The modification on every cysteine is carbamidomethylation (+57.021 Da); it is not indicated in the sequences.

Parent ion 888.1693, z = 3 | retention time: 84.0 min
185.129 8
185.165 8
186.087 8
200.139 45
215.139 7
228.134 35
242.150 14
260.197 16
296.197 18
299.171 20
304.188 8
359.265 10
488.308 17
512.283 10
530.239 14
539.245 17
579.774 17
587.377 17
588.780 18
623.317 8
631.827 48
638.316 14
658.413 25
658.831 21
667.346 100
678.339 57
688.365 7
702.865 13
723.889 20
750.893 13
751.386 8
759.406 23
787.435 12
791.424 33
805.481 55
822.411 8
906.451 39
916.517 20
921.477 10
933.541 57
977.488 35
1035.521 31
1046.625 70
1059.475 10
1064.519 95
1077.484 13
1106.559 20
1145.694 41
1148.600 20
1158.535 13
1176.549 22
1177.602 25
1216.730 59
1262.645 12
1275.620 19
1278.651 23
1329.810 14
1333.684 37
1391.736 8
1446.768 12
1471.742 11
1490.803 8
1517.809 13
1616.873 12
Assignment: NIANVIAHSDLNALAVIQFAVEVLK (confident)
PTMs: none | Molecular formula: C121H200N32O35 | Calculated mass: 2661.4854 Da | Precursor error: +0.3 ppm | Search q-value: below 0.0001 | From protein: Carbonic anhydrase 2 (can, Q0KFA0) | Taxon: Cupriavidus necator
Fragment annotation: 260.197 (y2), 359.265 (y3), 488.308 (y4), 587.377 (y5), 658.413 (y6), 805.481 (y7), 933.541 (y8), 1046.625 (y9), 1145.694 (y10), 1216.730 (y11), 1329.810 (y12), 228.134 (b2), 299.171 (b3), 512.283 (b5), 1035.521 (b10), 1148.600 (b11), 1262.645 (b12), 631.827 (b12++), 1333.684 (b13), 667.346 (b13++), 1446.768 (b14), 723.889 (b14++), 1517.809 (b15), 759.406 (b15++), 1616.873 (b16), 916.517 (y8-NH3), 623.317 (b12-NH3++), 658.831 (b13-NH3++), 750.893 (b15-NH3++), 200.139 (a2), 185.129 (int(IA)), 186.087 (int(AN)), 242.150 (int(IQ))

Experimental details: Sample from Cupriavidus necator H16. Sample conditions: strain: H16 (DSM 428); genome: GCA_000009285.2; material: whole cells; setting: chemostat steady state; medium: minimal medium, ammonium limitation (fructose carbon source); dilution rate: 0.20 per hour. The proteins underwent trypsin digestion. MS2 spectra: HCD, acquired on Q Exactive HF.